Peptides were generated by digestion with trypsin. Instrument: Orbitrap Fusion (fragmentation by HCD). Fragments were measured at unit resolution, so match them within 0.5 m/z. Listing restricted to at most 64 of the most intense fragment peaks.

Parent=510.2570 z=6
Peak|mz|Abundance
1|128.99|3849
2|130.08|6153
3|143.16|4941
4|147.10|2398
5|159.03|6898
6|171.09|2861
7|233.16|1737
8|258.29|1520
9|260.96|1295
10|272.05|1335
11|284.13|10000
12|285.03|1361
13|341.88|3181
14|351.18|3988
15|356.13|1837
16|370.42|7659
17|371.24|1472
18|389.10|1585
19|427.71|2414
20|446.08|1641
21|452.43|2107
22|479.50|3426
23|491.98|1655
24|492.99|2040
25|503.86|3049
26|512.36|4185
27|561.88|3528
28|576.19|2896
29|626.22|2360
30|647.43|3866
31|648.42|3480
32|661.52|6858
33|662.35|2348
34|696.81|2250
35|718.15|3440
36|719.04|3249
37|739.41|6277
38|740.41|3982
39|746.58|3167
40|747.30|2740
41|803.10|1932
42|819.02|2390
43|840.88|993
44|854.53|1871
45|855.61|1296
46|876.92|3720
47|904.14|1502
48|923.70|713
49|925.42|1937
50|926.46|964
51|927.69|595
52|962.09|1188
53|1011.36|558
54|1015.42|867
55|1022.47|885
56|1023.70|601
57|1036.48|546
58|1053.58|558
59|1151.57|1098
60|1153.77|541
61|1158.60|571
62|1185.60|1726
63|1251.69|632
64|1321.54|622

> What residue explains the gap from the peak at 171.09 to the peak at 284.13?
The residue mass of leucine or isoleucine (L/I) is 113.08, which matches the gap of 113.04.

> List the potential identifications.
{"IGLAEEIRHMFHVAWEDPADPYKGFK": "secure, 99%"}

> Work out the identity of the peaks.
128.99 (y1-H2O); 130.08 (y1-NH3); 143.16 (a2); 147.10 (y1); 159.03 (W immonium); 171.09 (b2); 284.13 (b3); 351.18 (y3); 370.42 (y6 2+); 427.71 (y7 2+); 718.15 (b12 2+); 739.41 (y6); 803.10 (b14 2+ or y14-H2O 2+); 854.53 (y7 or a8); 925.42 (y8); 926.46 (y8 isotope); 1022.47 (y9)

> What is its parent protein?
acetyl-CoA carboxylase (acaca.S, A0A1L8H7I7), residues 1726 to 1751.

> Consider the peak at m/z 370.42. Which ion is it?
What appears at m/z 370.42 is y6 2+, namely the last 6 residues (PYKGFK), charge 2+.

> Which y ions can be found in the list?
y1, y3, y6, y7, y8 and y9.

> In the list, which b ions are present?
b2, b3 and b12.